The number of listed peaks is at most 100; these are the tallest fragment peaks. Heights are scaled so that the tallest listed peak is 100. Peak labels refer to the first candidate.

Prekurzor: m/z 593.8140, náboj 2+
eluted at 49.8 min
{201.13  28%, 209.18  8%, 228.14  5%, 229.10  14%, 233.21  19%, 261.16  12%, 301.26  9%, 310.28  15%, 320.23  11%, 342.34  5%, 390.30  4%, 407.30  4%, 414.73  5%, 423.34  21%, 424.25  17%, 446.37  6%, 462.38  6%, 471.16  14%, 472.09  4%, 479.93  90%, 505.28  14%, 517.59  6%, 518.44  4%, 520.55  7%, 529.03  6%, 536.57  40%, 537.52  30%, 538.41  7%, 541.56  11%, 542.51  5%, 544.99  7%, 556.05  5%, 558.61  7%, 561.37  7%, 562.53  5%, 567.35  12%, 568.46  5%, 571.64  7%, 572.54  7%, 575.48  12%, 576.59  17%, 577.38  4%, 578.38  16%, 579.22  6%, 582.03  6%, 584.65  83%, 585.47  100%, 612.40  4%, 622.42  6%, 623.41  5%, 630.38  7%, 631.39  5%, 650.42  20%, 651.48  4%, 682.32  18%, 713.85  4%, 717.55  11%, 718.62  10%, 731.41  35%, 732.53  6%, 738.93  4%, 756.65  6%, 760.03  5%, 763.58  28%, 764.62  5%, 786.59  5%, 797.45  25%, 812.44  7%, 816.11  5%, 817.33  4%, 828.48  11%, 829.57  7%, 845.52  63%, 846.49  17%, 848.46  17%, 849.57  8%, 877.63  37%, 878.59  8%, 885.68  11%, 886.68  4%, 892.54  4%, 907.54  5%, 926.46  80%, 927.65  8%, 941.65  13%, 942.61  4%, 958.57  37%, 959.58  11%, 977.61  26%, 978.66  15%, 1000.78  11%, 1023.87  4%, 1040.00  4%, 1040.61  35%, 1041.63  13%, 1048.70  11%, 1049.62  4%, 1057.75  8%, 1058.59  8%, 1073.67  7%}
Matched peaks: 310.28 -> y2 +YK | 731.41 -> y5 +H[Carbamidomethyl]LN | 845.52 -> y6 +N | 423.34 -> y6^2+ | 958.57 -> y7 +I | 479.93 -> y7^2+ | 536.57 -> y8^2+ +I | 229.10 -> b2 +DI | 342.34 -> b3 +I | 650.42 -> b5 +NH[Carbamidomethyl] | 763.58 -> b6 +L | 877.63 -> b7 +N | 1040.61 -> b8 +Y | 407.30 -> y3-17 | 828.48 -> y6-17 | 941.65 -> y7-17 | 201.13 -> a2 | 584.65 -> p-18^2+ | 651.48 -> b5 13C | 732.53 -> y5 13C | 764.62 -> b6 13C | 846.49 -> y6 13C | 878.59 -> b7 13C | 942.61 -> y7-17 13C | 959.58 -> y7 13C | 1041.63 -> b8 13C
Hits:
#1 DIINH[Carbamidomethyl]LNYK 90%
PTMs: carbamidomethylation on H5; Chemical formula: C53H83N15O16; Calculated mass: 1185.6142 Da; Explained intensity: 45%; Protein: Transcriptional regulator SarA (sarA, A6QES8); Protein's organism: Staphylococcus aureus

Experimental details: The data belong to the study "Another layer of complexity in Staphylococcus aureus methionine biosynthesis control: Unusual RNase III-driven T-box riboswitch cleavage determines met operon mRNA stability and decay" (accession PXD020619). Sample species: Staphylococcus aureus subsp. aureus str. Newman. Conditions of this sample: strain: Newman; material: cells; medium: chemically defined medium without methionine; treatment: methionine addition after methionine deprivation; dose: 10 mM methionine; time: 240 min after methionine addition; method: Orbitrap Elite, label-free. The sample was digested using trypsin. Note that fragmentation was by CID. Fragments were measured at unit resolution, so match them within 0.5 m/z.